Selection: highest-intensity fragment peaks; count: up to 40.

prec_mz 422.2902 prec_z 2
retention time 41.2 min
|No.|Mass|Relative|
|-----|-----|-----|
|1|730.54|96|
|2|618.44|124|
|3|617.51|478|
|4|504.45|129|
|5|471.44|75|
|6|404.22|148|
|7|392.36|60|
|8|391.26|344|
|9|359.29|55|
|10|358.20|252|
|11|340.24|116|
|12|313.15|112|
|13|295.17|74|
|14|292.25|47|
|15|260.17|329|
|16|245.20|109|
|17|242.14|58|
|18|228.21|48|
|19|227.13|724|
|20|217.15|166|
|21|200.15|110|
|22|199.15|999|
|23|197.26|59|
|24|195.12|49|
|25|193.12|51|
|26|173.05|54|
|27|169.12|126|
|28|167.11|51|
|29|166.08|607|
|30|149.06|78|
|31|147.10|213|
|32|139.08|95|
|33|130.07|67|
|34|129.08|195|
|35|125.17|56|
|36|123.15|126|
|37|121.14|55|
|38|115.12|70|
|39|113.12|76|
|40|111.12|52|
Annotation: 129.08 [y1-H2O], 147.10 [y1], 199.15 [a2], 227.13 [b2], 242.14 [y2-H2O], 260.17 [y2], 340.24 [b3], 391.26 [y3], 392.36 [y3 isotope], 504.45 [y4], 617.51 [y5], 618.44 [y5 isotope], 730.54 [y6]
Ranking:
1) LILIMLK: confident
Molecular formula: C41H78N8O8S; Matched intensity: 57%; Bond coverage: 6 of 6; Protein match: Flagellar motor switch protein FliG (fliG, P57176); Observed mass: 842.566 Da

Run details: Sample source (organism): Buchnera aphidicola str. APS (Acyrthosiphon pisum). Recorded for this sample: strain: APS (symbiont of Acyrthosiphon pisum); material: Buchnera cells isolated from pea aphids; host: Acyrthosiphon pisum line LSR1, 4th instar. Digestion protease: trypsin. The experiment used Orbitrap Fusion as its mass spectrometer. Fragment tolerance: 0.5 m/z.